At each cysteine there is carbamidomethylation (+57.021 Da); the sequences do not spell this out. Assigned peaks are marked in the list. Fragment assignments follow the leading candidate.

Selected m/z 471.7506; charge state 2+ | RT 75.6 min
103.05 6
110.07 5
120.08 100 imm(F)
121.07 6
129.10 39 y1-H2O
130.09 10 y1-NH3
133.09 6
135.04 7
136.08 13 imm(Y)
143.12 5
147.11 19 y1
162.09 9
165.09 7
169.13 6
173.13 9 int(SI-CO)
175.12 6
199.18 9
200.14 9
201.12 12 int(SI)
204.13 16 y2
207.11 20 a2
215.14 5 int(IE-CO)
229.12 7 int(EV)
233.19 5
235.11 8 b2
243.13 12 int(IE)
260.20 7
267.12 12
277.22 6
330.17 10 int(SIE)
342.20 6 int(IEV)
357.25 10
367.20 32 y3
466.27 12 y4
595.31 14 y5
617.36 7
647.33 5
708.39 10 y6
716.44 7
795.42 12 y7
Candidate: FSIEVYGK - 0.99
PTMs: none
Cleavages seen: 7 of 7
Order taken from the database: none

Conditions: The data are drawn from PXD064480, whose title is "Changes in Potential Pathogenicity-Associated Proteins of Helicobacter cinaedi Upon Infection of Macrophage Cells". Sample organism: Helicobacter cinaedi CCUG 18818 = ATCC BAA-847. Recorded for this sample: strain: ATCC BAA-847. Proteolysis: trypsin. Which instrument? Q Exactive HF.